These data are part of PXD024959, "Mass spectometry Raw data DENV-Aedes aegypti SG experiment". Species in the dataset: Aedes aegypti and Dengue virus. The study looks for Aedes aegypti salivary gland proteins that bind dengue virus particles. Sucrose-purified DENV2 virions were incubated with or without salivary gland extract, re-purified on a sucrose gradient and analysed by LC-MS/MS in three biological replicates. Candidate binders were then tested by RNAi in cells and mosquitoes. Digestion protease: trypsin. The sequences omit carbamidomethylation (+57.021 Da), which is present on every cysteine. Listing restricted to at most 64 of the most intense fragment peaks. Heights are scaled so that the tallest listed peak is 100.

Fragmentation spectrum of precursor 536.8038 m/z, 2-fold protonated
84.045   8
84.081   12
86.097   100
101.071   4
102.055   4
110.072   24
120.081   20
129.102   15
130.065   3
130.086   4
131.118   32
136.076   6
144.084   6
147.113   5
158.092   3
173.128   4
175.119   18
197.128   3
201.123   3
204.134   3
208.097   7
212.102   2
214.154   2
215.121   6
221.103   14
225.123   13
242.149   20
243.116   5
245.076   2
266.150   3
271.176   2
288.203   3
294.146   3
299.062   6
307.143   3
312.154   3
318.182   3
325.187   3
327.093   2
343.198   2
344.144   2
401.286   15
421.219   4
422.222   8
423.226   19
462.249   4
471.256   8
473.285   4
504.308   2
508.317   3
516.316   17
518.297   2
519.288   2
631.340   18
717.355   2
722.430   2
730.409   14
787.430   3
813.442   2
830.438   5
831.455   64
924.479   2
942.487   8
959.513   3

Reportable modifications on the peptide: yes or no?
No reportable modification.

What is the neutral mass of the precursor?
By the relation M = (m/z − 1.00728) × 2, M is 1071.593 Da.

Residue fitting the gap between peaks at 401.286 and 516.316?
The peaks are 115.030 apart, matching aspartate (D) with residue mass 115.027.

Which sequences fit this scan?
1. LQTVDDLLR, probability 99%

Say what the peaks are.
84.045: Imm-Q-NH3, 86.097: Imm-L/I, 101.071: Imm-Q, 158.092: y1-NH3, 173.128: int(TV-CO), 175.119: y1, 201.123: int(TV), 214.154: a2, 225.123: b2-NH3, 242.149: b2, 271.176: y2-NH3, 288.203: y2, 325.187: b3-H2O, 343.198: b3, 344.144: int(DDL), 401.286: y3, 471.256: y8-H2O++, 516.316: y4, 631.340: y5, 730.409: y6, 813.442: y7-H2O, 831.455: y7, 942.487: y8-NH3, 959.513: y8

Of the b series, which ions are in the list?
b2 and b3.

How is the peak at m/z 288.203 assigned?
The peak at m/z 288.203 belongs to y2, i.e. the last 2 residues (LR), charge 1+.

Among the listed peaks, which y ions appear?
y1, y2, y3, y4, y5, y6, y7 and y8.

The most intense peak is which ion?
m/z 86.097 represents Imm-L/I, namely the immonium ion of leucine or isoleucine.